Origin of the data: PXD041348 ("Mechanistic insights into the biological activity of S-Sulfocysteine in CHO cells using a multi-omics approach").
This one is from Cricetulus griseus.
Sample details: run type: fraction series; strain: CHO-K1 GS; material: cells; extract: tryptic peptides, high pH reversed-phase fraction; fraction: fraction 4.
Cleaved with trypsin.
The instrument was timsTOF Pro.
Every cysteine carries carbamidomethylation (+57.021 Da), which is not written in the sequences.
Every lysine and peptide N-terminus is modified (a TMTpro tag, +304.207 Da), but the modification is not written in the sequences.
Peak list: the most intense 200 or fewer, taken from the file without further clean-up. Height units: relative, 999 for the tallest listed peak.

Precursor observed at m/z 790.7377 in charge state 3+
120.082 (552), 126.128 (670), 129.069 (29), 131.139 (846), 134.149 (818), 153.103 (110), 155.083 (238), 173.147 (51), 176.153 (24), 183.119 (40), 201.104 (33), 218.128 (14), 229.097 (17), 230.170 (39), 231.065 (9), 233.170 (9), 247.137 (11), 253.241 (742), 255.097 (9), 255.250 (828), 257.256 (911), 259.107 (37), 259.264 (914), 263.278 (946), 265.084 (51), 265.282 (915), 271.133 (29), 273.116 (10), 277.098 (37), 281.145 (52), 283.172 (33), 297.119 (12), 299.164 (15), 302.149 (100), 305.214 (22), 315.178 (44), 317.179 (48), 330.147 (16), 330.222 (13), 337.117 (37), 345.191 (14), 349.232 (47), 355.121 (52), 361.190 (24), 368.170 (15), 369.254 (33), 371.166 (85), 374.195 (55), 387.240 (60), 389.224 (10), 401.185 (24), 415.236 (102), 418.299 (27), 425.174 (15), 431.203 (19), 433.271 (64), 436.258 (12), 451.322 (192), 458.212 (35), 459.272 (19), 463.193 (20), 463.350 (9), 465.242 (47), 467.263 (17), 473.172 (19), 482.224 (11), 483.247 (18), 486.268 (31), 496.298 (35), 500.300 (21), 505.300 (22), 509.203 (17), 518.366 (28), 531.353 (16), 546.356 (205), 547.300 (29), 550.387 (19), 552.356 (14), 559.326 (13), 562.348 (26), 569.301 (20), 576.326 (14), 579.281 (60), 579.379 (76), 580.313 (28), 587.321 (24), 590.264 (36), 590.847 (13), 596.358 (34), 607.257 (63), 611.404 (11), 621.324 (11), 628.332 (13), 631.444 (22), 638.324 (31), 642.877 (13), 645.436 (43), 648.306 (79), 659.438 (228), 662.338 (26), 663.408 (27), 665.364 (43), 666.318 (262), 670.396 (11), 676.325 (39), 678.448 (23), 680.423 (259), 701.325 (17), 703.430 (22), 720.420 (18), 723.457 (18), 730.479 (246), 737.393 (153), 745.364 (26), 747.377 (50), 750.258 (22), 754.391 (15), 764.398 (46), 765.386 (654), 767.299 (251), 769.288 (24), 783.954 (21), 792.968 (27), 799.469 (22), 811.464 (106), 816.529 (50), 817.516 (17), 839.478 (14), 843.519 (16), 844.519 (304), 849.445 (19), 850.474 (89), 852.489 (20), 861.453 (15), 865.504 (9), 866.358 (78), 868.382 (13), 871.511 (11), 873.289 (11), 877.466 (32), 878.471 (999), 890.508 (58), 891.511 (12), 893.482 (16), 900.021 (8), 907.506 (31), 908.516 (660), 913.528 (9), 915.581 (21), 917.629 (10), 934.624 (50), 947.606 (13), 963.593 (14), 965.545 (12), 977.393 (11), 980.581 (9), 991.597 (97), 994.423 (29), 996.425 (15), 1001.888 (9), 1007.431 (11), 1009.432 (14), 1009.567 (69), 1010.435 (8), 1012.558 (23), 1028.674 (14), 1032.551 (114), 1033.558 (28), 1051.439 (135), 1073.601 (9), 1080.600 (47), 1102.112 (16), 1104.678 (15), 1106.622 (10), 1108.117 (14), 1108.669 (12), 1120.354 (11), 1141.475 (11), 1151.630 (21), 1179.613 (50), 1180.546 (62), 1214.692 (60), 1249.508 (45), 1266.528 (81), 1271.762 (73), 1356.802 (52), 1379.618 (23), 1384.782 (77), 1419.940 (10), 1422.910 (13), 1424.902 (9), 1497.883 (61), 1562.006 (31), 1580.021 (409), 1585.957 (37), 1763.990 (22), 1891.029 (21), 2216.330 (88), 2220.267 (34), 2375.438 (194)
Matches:
* GALLANFLSQGQVCCNGTR | 99%
Modified residues: only the fixed ones
Error: +0.3 ppm
Matched intensity: 26%
Bond coverage: 12 of 18
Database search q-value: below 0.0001
Fragment annotation: 131.139 (tag reporter); 134.149 (tag reporter); 126.128 (tag reporter); 120.082 (F immonium); 844.519 (b6); 767.299 (y6); 730.479 (b5); 659.438 (b4); 546.356 (b3); 1051.439 (y9); 991.597 (b7); 1266.528 (y11); 866.358 (y7); 433.271 (b2); 607.257 (y5); 816.529 (a6); 1249.508 (y11-NH3); 315.178 (y3-H2O); 994.423 (y8); 518.366 (a3); 1379.618 (y12); 750.258 (y6-NH3); 305.214 (whole tag); 631.444 (a4); 1104.678 (b8); 425.174 (y7-NH3++); 963.593 (a7); 977.393 (y8-NH3)